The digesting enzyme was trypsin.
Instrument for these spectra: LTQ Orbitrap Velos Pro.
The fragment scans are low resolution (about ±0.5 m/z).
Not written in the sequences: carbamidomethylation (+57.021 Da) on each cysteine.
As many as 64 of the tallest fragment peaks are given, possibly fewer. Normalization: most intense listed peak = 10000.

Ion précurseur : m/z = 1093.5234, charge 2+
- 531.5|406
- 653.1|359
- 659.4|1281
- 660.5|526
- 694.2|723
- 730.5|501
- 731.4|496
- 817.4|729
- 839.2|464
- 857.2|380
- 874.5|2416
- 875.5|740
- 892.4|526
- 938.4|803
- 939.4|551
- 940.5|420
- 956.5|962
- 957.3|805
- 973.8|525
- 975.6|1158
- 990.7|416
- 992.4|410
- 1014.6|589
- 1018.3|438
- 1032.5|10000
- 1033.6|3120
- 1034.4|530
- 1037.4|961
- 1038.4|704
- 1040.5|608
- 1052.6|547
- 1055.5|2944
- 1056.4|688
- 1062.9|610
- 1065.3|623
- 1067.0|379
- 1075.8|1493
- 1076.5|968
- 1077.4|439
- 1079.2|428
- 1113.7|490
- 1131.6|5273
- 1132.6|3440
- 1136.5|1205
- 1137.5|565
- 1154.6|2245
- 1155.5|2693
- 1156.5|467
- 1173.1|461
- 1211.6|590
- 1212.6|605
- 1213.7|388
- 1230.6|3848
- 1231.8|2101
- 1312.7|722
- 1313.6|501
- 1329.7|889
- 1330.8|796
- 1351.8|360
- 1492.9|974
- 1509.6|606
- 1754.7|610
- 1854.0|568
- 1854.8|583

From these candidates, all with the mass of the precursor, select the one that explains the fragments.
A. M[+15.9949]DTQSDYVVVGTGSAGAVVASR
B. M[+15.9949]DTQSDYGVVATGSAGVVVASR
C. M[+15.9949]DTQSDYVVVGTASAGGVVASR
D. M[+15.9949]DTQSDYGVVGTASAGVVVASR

A; M[+15.9949]DTQSDYVVVGTGSAGAVVASR. How many b and y ions match? 20 for A, 7 for B, 17 for C and 7 for D.

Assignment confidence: 99%
Annotation:
531.5: y_5+
659.4: y_7+
660.5: y_7+ isotope
694.2: b_6+
730.5: y_8+
817.4: y_9+
839.2: b_7-H2O+
857.2: b_7+
874.5: y_10+
875.5: y_10+ isotope
938.4: b_8-H2O+
956.5: b_8+
975.6: y_11+
1014.6: y_12-H2O+
1032.5: y_12+
1033.6: y_12+ isotope
1037.4: b_9-H2O+
1055.5: b_9+
1056.4: b_9+ isotope
1113.7: y_13-H2O+
1131.6: y_13+
1132.6: y_13+ isotope
1136.5: b_10-H2O+
1154.6: b_10+
1211.6: b_11+
1212.6: y_14-H2O+
1230.6: y_14+
1231.8: y_14+ isotope
1329.7: y_15+
1330.8: y_15+ isotope
1492.9: y_16+
1509.6: b_15-H2O+
1754.7: b_18+
1854.0: b_19+
1854.8: b_19+ isotope